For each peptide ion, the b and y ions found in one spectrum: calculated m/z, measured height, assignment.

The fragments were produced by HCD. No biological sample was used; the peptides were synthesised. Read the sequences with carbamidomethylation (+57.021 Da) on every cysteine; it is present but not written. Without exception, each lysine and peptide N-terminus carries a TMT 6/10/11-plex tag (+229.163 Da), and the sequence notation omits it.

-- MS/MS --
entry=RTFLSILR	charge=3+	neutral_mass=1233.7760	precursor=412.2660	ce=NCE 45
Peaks
175.12 : 100 <y1>
193.64 : 13 <b1(2+)>
201.15 : 7 <y3(2+)>
244.16 : 9 <b2(2+)>
244.66 : 2 <y4(2+)>
288.20 : 24 <y2>
301.21 : 1 <y5(2+)>
317.70 : 10 <b3(2+)>
374.24 : 7 <b4(2+)>
374.74 : 3 <y6(2+)>
386.27 : 4 <b1>
401.29 : 13 <y3>
417.76 : 11 <b5(2+)>
487.32 : 2 <b2>
488.32 : 45 <y4>
601.40 : 13 <y5>
634.39 : 6 <b3>
747.47 : 5 <b4>
748.47 : 6 <y6>
834.50 : 5 <b5>
849.52 : 5 <y7>

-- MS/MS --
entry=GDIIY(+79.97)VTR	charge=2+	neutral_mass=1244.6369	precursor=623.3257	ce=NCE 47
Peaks
175.12 : 66 <y1>
276.17 : 16 <y2>
287.19 : 7 <b1>
375.24 : 7 <y3>
402.22 : 100 <b2>
515.30 : 62 <b3>
618.26 : 3 <y4>
628.39 : 42 <b4>
731.35 : 3 <y5>
844.43 : 8 <y6>
871.42 : 6 <b5>

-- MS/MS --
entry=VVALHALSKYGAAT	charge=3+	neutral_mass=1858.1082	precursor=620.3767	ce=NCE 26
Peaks
120.07 : 2 <y1>
191.10 : 2 <y2>
375.25 : 80 <b5(2+)>
410.77 : 100 <b6(2+)>
467.31 : 39 <b7(2+)>
482.22 : 10 <y5>
499.34 : 5 <b3>
510.82 : 15 <b8(2+)>
520.30 : 2 <y8(2+)>
555.82 : 5 <y9(2+)>
612.43 : 36 <b4>
624.35 : 8 <y10(2+)>
689.45 : 20 <b9(2+)>
749.49 : 7 <b5>
835.01 : 3 <b12(2+)>
839.48 : 7 <y6>
926.51 : 22 <y7>
1039.60 : 14 <y8>
1110.64 : 12 <y9>

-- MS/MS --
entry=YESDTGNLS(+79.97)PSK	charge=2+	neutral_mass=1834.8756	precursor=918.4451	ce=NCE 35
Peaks
376.28 : 67 <y1>
393.23 : 41 <b1>
463.31 : 7 <y2>
522.28 : 31 <b2>
560.36 : 100 <y3>
609.31 : 11 <b3>
724.34 : 56 <b4>
825.38 : 12 <b5>
996.45 : 33 <b7>
1109.53 : 10 <b8>

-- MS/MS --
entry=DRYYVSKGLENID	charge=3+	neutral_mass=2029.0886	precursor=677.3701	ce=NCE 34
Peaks
134.04 : 7 <y1>
247.13 : 24 <y2>
251.15 : 34 <b2(2+)>
332.68 : 7 <b3(2+)>
345.20 : 28 <b1>
414.22 : 17 <b4(2+)>
463.75 : 10 <b5(2+)>
501.30 : 7 <b2>
507.27 : 7 <b6(2+)>
685.90 : 14 <b7(2+)>
714.41 : 17 <b8(2+)>
770.95 : 21 <b9(2+)>
835.47 : 41 <b10(2+)>
843.46 : 14 <y12(2+)>
892.49 : 100 <b11(2+)>
926.49 : 3 <b5>
1104.61 : 3 <y8>